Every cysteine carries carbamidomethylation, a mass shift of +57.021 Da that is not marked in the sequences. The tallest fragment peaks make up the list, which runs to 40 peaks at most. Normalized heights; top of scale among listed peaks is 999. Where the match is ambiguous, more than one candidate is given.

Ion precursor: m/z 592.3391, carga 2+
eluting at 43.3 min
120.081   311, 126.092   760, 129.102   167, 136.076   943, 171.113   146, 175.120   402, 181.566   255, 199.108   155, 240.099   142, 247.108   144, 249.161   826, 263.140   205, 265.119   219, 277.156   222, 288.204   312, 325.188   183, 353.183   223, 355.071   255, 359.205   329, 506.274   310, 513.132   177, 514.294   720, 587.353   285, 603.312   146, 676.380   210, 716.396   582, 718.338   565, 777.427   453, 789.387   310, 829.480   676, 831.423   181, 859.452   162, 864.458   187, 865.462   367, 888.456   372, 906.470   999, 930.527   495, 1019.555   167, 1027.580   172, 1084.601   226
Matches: {"VGPTLEK(ac)EIR": 0.99}
Formula: C52H90N14O17; Precursor mass error: +2.4 ppm; Matched intensity: 34%; Bonds covered: 8 of 9; Protein match: Sterol O-acyltransferase 2 (ARE2, P53629); Organism: Saccharomyces cerevisiae; Peptide ends: one end was not made by the enzyme; Order taken from the database: K7-E8
Identified fragments: imm(K(ac)-NH3) 126.09, a2 129.10, y1 175.12, y2 288.20, y8++ 514.29, y4 587.35, y5 716.40, y6 829.48, y7 930.53, y8 1027.58, y9 1084.60

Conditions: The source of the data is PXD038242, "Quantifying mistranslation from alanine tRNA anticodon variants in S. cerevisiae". Source species: Saccharomyces cerevisiae. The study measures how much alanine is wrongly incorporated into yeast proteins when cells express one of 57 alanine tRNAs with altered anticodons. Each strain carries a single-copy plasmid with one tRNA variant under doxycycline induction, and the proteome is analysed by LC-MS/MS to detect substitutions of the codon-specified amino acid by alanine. Sample conditions: material: cells; medium: medium lacking leucine and uracil. Digestion was done with trypsin. Instrument and fragmentation method: Orbitrap Eclipse, HCD.